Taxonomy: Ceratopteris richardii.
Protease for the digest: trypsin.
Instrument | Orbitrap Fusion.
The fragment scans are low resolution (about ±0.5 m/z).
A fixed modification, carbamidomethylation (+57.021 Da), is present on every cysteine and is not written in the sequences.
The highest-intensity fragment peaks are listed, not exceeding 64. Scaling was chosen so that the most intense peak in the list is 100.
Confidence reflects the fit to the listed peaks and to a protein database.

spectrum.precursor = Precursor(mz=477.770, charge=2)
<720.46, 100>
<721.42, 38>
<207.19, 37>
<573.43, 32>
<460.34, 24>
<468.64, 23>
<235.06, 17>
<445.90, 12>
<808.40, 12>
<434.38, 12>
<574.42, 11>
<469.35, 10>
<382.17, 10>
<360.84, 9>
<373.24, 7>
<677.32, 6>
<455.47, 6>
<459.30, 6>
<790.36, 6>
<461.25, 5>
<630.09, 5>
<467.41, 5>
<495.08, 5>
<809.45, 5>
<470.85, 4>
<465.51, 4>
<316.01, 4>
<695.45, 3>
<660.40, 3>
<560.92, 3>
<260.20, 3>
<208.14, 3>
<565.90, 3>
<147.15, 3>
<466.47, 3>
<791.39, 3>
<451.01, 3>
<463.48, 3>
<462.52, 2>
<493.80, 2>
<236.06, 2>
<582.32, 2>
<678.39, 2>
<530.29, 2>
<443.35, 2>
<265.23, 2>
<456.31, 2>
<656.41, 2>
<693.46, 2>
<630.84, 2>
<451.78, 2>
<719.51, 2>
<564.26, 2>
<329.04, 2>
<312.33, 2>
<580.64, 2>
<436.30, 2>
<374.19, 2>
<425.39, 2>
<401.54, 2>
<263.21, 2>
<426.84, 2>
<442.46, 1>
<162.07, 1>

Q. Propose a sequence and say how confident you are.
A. SFM(ox)LSLLK (confidence 0.99)

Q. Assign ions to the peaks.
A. 720.46 y6 | 721.42 y6 13C | 207.19 a2 | 573.43 y5 | 460.34 y4 | 468.64 prec-H2O++ | 235.06 b2 | 808.40 b7 | 434.38 y7++ | 574.42 y5 13C | 382.17 b3 | 360.84 y6++ | 373.24 y3 | 677.32 b6-H2O | 790.36 b7-H2O | 461.25 y4 13C | 495.08 b4 | 809.45 b7 13C | 695.45 b6 | 260.20 y2 | 147.15 y1 | 791.39 b7-H2O 13C | 582.32 b5 | 678.39 b6-H2O 13C | 443.35 y4-NH3 | 374.19 y3 13C

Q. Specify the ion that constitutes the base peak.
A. Ion y6 is the peak at m/z 720.46: the last 6 residues (MLSLLK), charge 1+.

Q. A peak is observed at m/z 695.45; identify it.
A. m/z 695.45 represents b6, namely the first 6 residues (SFMLSL), charge 1+.